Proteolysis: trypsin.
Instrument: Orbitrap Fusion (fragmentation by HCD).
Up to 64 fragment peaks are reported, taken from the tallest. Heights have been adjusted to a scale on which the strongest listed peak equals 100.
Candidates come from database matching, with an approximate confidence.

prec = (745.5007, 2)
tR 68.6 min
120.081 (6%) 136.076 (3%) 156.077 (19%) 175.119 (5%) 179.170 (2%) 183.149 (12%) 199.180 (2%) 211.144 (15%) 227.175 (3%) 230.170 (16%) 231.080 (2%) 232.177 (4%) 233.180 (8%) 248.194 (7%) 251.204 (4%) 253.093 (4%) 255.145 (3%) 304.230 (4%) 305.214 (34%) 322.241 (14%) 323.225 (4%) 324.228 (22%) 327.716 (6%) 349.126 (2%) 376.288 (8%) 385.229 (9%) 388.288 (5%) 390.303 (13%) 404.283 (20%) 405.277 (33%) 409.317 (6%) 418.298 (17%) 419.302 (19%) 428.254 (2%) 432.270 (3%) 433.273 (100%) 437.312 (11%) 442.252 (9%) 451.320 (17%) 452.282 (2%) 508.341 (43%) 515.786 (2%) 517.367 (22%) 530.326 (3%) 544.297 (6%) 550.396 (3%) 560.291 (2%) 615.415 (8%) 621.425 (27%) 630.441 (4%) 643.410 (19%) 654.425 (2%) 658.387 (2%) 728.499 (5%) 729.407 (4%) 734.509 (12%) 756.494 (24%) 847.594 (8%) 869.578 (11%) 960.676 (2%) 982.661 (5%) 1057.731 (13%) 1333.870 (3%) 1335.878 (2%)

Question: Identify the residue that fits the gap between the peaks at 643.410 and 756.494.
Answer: gap=113.084; residue=leucine or isoleucine (L/I); residue mass=113.084

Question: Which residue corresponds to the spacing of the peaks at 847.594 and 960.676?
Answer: Gap: 113.082 | Match: leucine or isoleucine (L/I) | Residue mass: 113.084

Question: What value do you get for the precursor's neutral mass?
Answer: Using (m/z − 1.00728) × 2, the mass is 1488.987 Da.

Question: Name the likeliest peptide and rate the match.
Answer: (+304.21)-QPLLIIGK(+304.21) [very high, 99%]

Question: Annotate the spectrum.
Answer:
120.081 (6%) [n/a] 136.076 (3%) [n/a] 156.077 (19%) [n/a] 175.119 (5%) [n/a] 179.170 (2%) [n/a] 183.149 (12%) [int(PL-CO)] 199.180 (2%) [int(LL-CO)] 211.144 (15%) [int(PL)] 227.175 (3%) [int(LL)] 230.170 (16%) [n/a] 231.080 (2%) [n/a] 232.177 (4%) [n/a] 233.180 (8%) [n/a] 248.194 (7%) [n/a] 251.204 (4%) [n/a] 253.093 (4%) [n/a] 255.145 (3%) [n/a] 304.230 (4%) [n/a] 305.214 (34%) [tag ion] 322.241 (14%) [n/a] 323.225 (4%) [n/a] 324.228 (22%) [int(PLL)] 327.716 (6%) [n/a] 349.126 (2%) [n/a] 376.288 (8%) [n/a] 385.229 (9%) [n/a] 388.288 (5%) [n/a] 390.303 (13%) [n/a] 404.283 (20%) [n/a] 405.277 (33%) [a1] 409.317 (6%) [n/a] 418.298 (17%) [n/a] 419.302 (19%) [n/a] 428.254 (2%) [n/a] 432.270 (3%) [n/a] 433.273 (100%) [b1] 437.312 (11%) [int(PLLI)] 442.252 (9%) [n/a] 451.320 (17%) [y1] 452.282 (2%) [n/a] 508.341 (43%) [y2] 515.786 (2%) [n/a] 517.367 (22%) [n/a] 530.326 (3%) [b2] 544.297 (6%) [n/a] 550.396 (3%) [int(PLLII)] 560.291 (2%) [n/a] 615.415 (8%) [a3] 621.425 (27%) [y3] 630.441 (4%) [n/a] 643.410 (19%) [b3] 654.425 (2%) [n/a] 658.387 (2%) [n/a] 728.499 (5%) [a4] 729.407 (4%) [n/a] 734.509 (12%) [y4] 756.494 (24%) [b4] 847.594 (8%) [y5] 869.578 (11%) [b5] 960.676 (2%) [y6] 982.661 (5%) [b6] 1057.731 (13%) [y7] 1333.870 (3%) [n/a] 1335.878 (2%) [n/a]

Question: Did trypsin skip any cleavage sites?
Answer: No, none.

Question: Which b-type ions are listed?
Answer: b1, b2, b3, b4, b5 and b6.

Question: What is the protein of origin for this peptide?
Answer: 2-hydroxyacyl-CoA lyase 1 (Hacl1, Q8CHM7), residues 218 to 225.